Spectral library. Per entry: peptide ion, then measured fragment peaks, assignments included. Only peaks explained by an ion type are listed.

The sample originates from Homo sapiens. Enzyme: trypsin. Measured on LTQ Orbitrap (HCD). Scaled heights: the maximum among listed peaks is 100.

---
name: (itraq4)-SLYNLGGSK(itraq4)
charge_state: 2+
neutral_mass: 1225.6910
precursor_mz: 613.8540
mz_values: [136.076,145.108,204.147,232.142,291.215,317.233,345.227,360.236,378.248,417.259,435.269,474.278,480.294,490.277,492.291,508.290,594.335,604.848,605.336,622.332,702.393,707.422,719.417,735.417,792.442,882.482,995.565]
intensity_values: [10,16,6,15,28,3,10,4,25,3,24,4,18,2,100,15,3,7,3,31,6,3,31,13,2,7,3]
annotation: ["Y immonium","cleaved tag","a1","b1","y1","a2","b2","y2-H2O","y2","y3-H2O","y3","y4-H2O","a3","b3-H2O","y4","b3","a4","precursor-H2O^2+","precursor-NH3^2+","b4","y6-NH3","a5","y6","b5","b6","y7","y8"]
Match probability: 0.99

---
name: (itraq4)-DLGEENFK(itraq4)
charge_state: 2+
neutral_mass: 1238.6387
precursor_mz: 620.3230
mz_values: [120.081,145.108,260.135,274.188,291.214,345.224,373.219,402.246,412.231,430.240,438.282,531.289,535.298,552.325,559.284,611.316,611.811,663.356,681.368,688.325,802.367,810.408,867.432,980.516]
intensity_values: [15,23,44,4,100,5,8,6,4,12,78,8,8,35,23,17,21,11,29,20,12,4,20,9]
annotation: ["F immonium","cleaved tag","b1","y1-NH3","y1","a2","b2","a3","b3-H2O","b3","y2","a4","y3-NH3","y3","b4","precursor-H2O^2+","precursor-NH3^2+","y4-H2O","y4","b5","b6","y5","y6","y7"]
Match probability: 0.99